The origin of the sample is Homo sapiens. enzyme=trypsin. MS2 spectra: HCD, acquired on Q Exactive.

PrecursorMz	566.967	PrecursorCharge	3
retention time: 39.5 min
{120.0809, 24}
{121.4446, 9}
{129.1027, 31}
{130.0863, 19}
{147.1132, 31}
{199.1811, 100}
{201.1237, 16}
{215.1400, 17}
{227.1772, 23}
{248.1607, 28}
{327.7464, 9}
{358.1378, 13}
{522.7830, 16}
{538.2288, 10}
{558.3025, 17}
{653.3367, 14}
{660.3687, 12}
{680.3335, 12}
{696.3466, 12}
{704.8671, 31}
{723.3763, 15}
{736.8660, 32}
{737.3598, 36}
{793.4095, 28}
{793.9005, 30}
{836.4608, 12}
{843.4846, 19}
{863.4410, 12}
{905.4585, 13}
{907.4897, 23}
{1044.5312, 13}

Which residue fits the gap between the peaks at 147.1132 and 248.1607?
A gap of 101.0475 fits threonine (T), residue mass 101.0477.

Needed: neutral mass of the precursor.
The calculation (m/z − 1.00728) × 3 returns 1697.879 Da.

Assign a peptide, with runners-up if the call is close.
LLNNEAHAITM[Oxidation]QVTK
Probability correct: 0.99

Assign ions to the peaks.
ion	m/z
y1	147.1132
y2	248.1607
y6	723.3763
y7	836.4608
y8	907.4897
y9^2	522.7830
y10^2	558.3025
y13^2	736.8660
y14^2	793.4095
b2	227.1772
b8	863.4410
y1-H2O	129.1027
y1-NH3	130.0863
y13-CH4SO^2	704.8671
a2	199.1811
internal VT	201.1237
internal IT	215.1400
internal NNE	358.1378

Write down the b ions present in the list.
b2 and b8.

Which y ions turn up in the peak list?
y1, y2, y6, y7, y8, y9, y10, y13 and y14.

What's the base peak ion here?
m/z 199.1811, ion a2, the first 2 residues (LL), charge 1+, minus CO.

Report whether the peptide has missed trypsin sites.
Zero missed sites.